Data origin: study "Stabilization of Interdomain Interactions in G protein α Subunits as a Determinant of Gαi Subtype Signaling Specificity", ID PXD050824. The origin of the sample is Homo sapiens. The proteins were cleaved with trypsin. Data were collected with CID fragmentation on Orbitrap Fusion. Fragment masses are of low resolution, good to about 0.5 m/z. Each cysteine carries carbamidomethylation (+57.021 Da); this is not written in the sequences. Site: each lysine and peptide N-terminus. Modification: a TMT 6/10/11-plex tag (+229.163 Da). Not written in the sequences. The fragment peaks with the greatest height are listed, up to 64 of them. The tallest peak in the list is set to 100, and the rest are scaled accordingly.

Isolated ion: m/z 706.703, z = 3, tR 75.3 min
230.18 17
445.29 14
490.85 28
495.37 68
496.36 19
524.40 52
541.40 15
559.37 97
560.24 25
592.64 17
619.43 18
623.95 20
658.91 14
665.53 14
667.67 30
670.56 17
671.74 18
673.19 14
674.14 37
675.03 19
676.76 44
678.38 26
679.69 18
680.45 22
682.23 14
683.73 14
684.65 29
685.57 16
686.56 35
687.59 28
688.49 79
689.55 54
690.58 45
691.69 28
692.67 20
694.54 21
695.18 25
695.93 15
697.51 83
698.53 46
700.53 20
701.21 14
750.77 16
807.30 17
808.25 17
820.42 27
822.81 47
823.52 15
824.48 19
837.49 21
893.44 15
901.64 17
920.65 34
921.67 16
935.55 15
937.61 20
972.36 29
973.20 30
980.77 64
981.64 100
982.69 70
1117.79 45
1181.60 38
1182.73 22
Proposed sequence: SQSSSNCSNPISVPLRR
How sure: confident
Runners-up: n/a
Chemical formula: C83[13C]4H149N28[15N]O30S; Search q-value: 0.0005; Source protein: Insulin receptor substrate 1 (IRS1, P35568); Location: 270-286; Taxon: Homo sapiens; Observed mass: 2117.087 Da
Identified fragments: b2 445.29, y4 541.40, b4 619.43, a5 678.38, y13(2+) 750.77, b6 820.42, y7-NH3 823.52, y15(2+) 837.49, y16(2+) 901.64, y8 937.61, b16(2+) 972.36, b9 1181.60, b9 M+1 1182.73